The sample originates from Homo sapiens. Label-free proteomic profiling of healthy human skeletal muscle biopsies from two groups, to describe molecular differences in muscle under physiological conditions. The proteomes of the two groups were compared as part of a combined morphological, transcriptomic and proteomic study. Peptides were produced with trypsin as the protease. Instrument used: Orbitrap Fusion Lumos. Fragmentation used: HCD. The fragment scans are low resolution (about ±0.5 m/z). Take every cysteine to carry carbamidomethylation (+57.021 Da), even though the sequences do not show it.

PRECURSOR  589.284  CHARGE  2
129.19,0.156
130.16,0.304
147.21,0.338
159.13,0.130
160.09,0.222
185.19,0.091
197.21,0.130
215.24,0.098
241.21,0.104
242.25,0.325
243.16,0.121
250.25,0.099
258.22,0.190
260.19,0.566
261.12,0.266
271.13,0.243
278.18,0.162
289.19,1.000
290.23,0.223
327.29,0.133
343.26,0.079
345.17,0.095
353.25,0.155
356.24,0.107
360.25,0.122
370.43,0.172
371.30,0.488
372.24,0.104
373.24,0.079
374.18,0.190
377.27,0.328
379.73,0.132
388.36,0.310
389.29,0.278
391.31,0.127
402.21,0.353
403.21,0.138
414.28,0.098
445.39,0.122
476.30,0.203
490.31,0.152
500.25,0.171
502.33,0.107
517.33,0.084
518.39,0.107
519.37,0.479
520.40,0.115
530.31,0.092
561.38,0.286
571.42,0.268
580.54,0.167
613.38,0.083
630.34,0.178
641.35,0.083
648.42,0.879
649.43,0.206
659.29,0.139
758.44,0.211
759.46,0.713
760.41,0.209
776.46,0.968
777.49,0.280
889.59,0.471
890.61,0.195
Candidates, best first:
1) [+27.9949]-MELQEMQLK (tentative)
2) [+27.9949]-MEIQEMQLK (tentative)
The sequence fits with Ile and with Leu.
Ion assignments (top candidate):
147.21: y1
388.36: y3
519.37: y4
648.42: y5
776.46: y6
889.59: y7
445.39: y7^2
160.09: b1
289.19: b2
402.21: b3
530.31: b4
659.29: b5
129.19: y1-18
130.16: y1-17
242.25: y2-18
371.30: y3-17
758.44: y6-18
759.46: y6-17
271.13: b2-18
641.35: b5-18
374.18: a3
260.19: y2 or y4^2
502.33: y4-17 or a4
580.54: precursor-18^2
372.24: y3-17 isotope
520.40: y4 isotope
649.43: y5 isotope
760.41: y6-17 isotope
777.49: y6 isotope
890.61: y7 isotope